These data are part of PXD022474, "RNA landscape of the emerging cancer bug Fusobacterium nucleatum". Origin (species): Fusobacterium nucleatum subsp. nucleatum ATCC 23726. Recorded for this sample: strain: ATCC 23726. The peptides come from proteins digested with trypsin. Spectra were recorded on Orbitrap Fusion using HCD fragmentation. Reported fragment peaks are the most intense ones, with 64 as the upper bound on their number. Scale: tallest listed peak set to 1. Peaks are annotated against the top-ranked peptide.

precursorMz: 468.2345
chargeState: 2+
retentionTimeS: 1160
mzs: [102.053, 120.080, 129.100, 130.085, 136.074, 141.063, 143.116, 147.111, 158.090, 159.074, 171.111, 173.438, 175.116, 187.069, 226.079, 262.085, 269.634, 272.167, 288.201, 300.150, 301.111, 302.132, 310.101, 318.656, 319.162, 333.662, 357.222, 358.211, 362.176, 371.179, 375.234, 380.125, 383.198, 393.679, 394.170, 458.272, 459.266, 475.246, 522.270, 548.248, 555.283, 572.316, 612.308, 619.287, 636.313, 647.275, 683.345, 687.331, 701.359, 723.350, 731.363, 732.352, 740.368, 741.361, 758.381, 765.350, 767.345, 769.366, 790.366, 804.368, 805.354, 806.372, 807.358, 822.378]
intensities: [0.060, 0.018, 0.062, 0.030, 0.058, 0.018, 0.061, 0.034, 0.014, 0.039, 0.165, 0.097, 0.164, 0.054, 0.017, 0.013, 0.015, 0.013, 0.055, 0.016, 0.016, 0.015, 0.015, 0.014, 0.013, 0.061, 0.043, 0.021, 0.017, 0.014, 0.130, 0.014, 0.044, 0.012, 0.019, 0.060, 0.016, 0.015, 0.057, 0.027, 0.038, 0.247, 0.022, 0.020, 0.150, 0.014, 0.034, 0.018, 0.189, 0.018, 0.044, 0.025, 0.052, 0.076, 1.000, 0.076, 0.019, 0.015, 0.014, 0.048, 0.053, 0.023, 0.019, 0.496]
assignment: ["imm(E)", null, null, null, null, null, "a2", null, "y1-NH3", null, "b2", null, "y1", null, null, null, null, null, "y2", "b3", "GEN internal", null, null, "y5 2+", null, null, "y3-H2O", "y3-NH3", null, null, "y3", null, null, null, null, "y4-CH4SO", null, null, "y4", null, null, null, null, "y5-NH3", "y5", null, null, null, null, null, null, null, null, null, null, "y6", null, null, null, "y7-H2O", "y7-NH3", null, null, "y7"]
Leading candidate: IGENM(ox)SLR - 0.99
Chemical formula: C37H66N12O14S
Mass error: +0.2 ppm
Share of listed intensity explained: 40%
Bond coverage: 7 of 7
Taxon: Fusobacterium nucleatum
Order taken from the database: none